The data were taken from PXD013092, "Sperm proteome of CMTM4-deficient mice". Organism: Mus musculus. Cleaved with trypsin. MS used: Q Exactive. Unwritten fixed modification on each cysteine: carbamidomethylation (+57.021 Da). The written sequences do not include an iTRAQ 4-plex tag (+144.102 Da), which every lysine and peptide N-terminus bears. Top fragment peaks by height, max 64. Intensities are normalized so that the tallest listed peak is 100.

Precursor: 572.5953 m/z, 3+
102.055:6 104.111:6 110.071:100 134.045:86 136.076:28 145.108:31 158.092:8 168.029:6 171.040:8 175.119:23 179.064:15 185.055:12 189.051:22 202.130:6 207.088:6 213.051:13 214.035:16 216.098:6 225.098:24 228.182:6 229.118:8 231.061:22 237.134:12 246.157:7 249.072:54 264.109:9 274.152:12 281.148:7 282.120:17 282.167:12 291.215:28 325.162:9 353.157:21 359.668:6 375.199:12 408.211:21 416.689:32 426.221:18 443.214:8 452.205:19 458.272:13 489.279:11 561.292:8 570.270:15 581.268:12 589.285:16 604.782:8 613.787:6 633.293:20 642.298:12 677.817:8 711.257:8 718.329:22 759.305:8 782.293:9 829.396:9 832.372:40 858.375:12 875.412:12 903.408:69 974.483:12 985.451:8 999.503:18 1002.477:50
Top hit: HGSYENAVHSGALDD (99%)
Chemical formula: C69[13C]3H106N21[15N]O27
Intensity explained: 72%
Cleavages seen: 13 of 14
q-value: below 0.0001
Protein match: T-complex protein 1 subunit alpha (Tcp1, P11983)
Organism: Mus musculus
Neutral mass: 1714.764 Da
Order not fixed by the main ion series: G2-S3
Fragment annotation:
102.055 6 imm(E)
104.111 6 ?
110.071 100 imm(H)
134.045 86 y1
136.076 28 imm(Y)
145.108 31 intact tag
158.092 8 ?
168.029 6 ?
171.040 8 ?
175.119 23 ?
179.064 15 ?
185.055 12 ?
189.051 22 ?
202.130 6 ?
207.088 6 internal HS-H2O
213.051 13 ?
214.035 16 ?
216.098 6 internal SGA
225.098 24 internal HS
228.182 6 ?
229.118 8 internal LD
231.061 22 y2-H2O
237.134 12 internal VH
246.157 7 ?
249.072 54 y2
264.109 9 internal HSG-H2O
274.152 12 ?
281.148 7 ?
282.120 17 internal HSG
282.167 12 b1
291.215 28 ?
325.162 9 ?
353.157 21 internal HSGA
359.668 6 b5²⁺
375.199 12 ?
408.211 21 b3-H2O
416.689 32 b6²⁺
426.221 18 b3
443.214 8 ?
452.205 19 b7²⁺
458.272 13 ?
489.279 11 ?
561.292 8 a4
570.270 15 b9²⁺
581.268 12 ?
589.285 16 b4
604.782 8 b10-H2O²⁺
613.787 6 b10²⁺
633.293 20 b11-H2O²⁺
642.298 12 b11²⁺
677.817 8 b12²⁺
711.257 8 ?
718.329 22 b5
759.305 8 ?
782.293 9 ?
829.396 9 ?
832.372 40 b6
858.375 12 ?
875.412 12 a7
903.408 69 b7
974.483 12 a8
985.451 8 b8-NH3
999.503 18 ?
1002.477 50 b8